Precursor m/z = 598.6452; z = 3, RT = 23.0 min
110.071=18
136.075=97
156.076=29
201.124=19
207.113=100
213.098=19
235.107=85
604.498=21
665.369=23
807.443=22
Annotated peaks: 156.08 y(1) | 213.10 y(2) | 665.37 y(6) | 807.44 y(8) | 235.11 b(2) | 207.11 a(2) | 201.12 int. VT | 110.07 imm(H) | 136.08 imm(Y)
ID: AYVTPEGPATAAPKNLGH
Confidence: 0.90
Mods: none
Calculated monoisotopic mass: 1792.9108 Da
Mass error: +1.7 ppm
Bonds covered: 5 of 17
Stretches of unproven order: A1-Y2, V3-T10, P13-L16

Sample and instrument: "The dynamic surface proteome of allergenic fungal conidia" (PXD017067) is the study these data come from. Proteins were cut into peptides with trypsin. Source instrument: Q Exactive.